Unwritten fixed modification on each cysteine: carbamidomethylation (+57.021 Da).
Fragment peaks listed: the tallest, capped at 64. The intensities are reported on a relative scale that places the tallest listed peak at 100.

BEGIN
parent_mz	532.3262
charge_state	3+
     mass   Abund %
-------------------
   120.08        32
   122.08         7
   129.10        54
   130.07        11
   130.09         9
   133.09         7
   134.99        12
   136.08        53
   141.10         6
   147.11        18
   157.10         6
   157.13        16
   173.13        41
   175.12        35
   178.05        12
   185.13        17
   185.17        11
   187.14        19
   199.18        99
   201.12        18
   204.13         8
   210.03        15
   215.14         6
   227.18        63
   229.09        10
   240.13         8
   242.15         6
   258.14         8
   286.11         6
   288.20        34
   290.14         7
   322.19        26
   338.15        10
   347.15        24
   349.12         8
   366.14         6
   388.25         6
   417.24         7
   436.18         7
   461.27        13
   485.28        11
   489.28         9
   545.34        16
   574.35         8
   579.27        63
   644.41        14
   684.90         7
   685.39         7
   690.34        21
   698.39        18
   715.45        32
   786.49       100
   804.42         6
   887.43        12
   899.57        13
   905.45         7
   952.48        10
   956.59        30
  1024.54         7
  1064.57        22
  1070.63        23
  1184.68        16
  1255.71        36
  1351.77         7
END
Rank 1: ILIANNGIAAVKEIR
How sure: high
Also possible: none
Formula: C71H127N21O20; Intensity explained: 48%; Bonds covered: 13 of 14; Protein: Acetyl-CoA carboxylase (ACC1, Q00955)
Peak identities:
- 175.12: y1
- 288.20: y2
- 417.24: y3
- 545.34: y4
- 644.41: y5
- 715.45: y6
- 786.49: y7
- 899.57: y8
- 956.59: y9
- 1070.63: y10
- 1184.68: y11
- 1255.71: y12
- 684.90: y13^2+
- 227.18: b2
- 1351.77: y13-17
- 199.18: a2
- 157.13: internal IA-28
- 185.13: internal IA
- 229.09: internal NN
- 240.13: internal KE-18
- 242.15: internal GIA
- 258.14: internal KE
- 286.11: internal NNG

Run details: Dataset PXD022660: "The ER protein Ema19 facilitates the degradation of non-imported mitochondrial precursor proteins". Species in the dataset: Chlamydomonas reinhardtii and Saccharomyces cerevisiae. Sample conditions: material: cell lysate; medium: full medium with 2% glucose; extract: GFP-Trap co-immunoprecipitation, on-bead tryptic digest. The digest was prepared with trypsin. Instrument used: Q Exactive HF. The peak lists were processed by MaxQuant, which moves fragments of known charge to their 1+ m/z.